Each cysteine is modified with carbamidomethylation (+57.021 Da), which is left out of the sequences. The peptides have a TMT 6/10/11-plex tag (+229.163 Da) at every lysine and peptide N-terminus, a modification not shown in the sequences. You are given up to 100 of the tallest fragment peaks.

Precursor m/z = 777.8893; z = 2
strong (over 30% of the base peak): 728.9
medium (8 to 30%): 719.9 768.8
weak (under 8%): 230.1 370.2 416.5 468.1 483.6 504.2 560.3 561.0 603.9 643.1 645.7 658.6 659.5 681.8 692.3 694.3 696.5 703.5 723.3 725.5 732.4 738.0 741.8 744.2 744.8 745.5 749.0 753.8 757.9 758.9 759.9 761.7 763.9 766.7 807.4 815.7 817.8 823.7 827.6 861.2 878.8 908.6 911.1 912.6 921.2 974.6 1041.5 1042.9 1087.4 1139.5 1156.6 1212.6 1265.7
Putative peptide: AS(+79.97)LLESSAAGSPR
Confidence: 0.99
Mods: phosphorylation on S2
Molecular formula: C59[13C]4H109N17[15N]O25P
Theoretical neutral mass: 1553.7653 Da
Bonds covered: 2 of 12
Residues the ladder does not order: A1-L3, L4-E5, S6-R13
Explained peaks: 728.9 -> prec-98^2, 768.8 -> prec-18^2, 725.5 -> b5-98, 732.4 -> y8, 370.2 -> b2-98, 974.6 -> y10, 1041.5 -> b9-98, 1156.6 -> y12-98

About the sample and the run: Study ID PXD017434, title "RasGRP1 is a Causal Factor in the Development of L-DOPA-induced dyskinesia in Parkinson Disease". Taxon: Mus musculus. Striatum lysed in RIPA, acetone precipitated, reduced/alkylated, trypsin digested, TMT labelled and pooled; phosphopeptides enriched with Fe-NTA; nanoLC on PepMap C18 (240 min gradient), Orbitrap Fusion SPS-MS3. Conditions of this sample: material: striatum; treatment: L-DOPA; extract: phosphopeptide enrichment (Fe-NTA). Proteins were subjected to digestion with trypsin. Instrument: Orbitrap Fusion, CID. Fragment tolerance: 0.5 m/z.